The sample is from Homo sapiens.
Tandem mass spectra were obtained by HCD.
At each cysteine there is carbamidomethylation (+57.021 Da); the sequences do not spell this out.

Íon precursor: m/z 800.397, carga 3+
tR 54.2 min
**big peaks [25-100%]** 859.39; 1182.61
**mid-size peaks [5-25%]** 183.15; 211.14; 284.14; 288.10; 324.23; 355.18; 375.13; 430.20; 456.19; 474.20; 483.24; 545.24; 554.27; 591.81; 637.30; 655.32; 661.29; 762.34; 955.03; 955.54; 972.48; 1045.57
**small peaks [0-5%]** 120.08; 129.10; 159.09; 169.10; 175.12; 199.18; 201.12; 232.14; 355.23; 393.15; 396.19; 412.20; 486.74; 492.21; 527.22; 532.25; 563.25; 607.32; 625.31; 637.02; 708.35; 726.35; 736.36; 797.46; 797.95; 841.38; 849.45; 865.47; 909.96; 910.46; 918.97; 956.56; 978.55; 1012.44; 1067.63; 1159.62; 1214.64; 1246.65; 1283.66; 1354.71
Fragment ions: 859.39 -> y8 | 1182.61 -> y11 | 430.20 -> y8(2+) | 211.14 -> int PL | 972.48 -> y9 | 183.15 -> int PL-CO | 554.27 -> int PWAGAA | 375.13 -> b4-H2O | 762.34 -> y7 | 591.81 -> y11(2+) | 474.20 -> b5-H2O | 483.24 -> int PWAGA | 324.23 -> int PLL | 661.29 -> y6 | 284.14 -> int PW | 355.18 -> int APW | 545.24 -> b6-H2O | 288.10 -> b3-H2O | 532.25 -> y5 | 1283.66 -> y12 | 175.12 -> y1 | 910.46 -> y18-NH3(2+) | 412.20 -> int PWAG | 486.74 -> y9(2+) | 159.09 -> immonium W | 232.14 -> y2 | 841.38 -> y8-H2O | 909.96 -> y18-H2O(2+) | 1354.71 -> y13 | 563.25 -> b6 | 169.10 -> int AP | 492.21 -> b5 | 918.97 -> y18(2+) | 393.15 -> b4
Possible identities:
1. SSMSVAPWAGAATPLLPTENGEGR - firm, 99%
Modifications: none | Formula: C103H163N29O35S | Intensity explained: 70% | Bonds covered: 13 of 23 | From protein: Interleukin-1 receptor-associated kinase-like 2 (IRAK2, O43187)